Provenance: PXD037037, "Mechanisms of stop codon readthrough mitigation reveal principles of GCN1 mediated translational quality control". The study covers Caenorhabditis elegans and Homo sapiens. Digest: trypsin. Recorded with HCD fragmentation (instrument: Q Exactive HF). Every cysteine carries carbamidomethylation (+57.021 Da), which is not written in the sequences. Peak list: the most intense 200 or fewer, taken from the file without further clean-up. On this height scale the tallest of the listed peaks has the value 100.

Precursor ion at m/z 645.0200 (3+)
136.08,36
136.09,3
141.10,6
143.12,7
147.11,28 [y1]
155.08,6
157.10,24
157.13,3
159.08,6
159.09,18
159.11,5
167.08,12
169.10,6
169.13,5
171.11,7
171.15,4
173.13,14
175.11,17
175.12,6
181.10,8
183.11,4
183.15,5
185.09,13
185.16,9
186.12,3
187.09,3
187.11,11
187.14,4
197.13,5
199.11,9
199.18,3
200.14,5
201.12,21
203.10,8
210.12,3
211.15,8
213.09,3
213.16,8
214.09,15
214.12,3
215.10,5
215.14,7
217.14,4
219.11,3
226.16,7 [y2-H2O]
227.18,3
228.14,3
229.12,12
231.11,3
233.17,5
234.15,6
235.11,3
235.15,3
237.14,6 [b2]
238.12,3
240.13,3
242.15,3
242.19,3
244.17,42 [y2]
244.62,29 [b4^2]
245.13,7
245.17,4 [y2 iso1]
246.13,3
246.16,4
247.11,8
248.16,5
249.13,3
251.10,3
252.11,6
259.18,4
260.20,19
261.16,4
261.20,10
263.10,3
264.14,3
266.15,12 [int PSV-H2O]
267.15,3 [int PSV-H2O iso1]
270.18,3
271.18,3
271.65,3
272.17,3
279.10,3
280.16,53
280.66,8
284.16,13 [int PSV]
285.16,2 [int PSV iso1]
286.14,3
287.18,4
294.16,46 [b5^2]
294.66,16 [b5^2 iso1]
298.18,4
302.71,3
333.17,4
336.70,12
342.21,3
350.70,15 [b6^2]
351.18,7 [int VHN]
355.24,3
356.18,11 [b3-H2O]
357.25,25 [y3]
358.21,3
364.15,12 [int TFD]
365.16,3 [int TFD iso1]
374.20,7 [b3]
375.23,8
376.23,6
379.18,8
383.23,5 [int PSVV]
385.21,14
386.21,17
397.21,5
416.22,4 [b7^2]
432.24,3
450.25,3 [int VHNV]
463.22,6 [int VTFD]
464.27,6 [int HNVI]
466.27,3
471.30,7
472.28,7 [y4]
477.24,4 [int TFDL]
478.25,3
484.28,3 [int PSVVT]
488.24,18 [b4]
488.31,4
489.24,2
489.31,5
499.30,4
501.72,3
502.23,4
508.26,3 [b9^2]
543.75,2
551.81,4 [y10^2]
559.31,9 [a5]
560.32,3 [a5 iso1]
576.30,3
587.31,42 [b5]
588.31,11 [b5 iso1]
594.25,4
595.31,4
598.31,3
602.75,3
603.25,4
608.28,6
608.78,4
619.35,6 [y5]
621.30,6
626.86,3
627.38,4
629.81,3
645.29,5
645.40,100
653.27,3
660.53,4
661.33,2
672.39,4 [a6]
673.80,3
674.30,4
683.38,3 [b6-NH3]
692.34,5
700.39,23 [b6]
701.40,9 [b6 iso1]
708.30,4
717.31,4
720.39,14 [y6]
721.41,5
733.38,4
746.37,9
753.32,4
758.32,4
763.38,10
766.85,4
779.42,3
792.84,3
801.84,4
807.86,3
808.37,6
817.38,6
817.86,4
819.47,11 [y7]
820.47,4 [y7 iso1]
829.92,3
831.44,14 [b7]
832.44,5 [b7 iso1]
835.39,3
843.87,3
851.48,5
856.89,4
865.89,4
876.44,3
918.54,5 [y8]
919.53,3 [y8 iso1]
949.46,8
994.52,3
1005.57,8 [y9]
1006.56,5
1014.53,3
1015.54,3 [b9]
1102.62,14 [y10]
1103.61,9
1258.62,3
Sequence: HVHNVIMPSVVTFDLPK, very high, 99%
Mods: none
Formula: C89H141N23O23S
Calculated mass: 1932.0291 Da
Mass error: +4.7 ppm
Explained intensity: 35%
Backbone bonds with an ion: 15 of 16
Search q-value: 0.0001
Organism: Caenorhabditis elegans
Precursor neutral mass: 1932.038 Da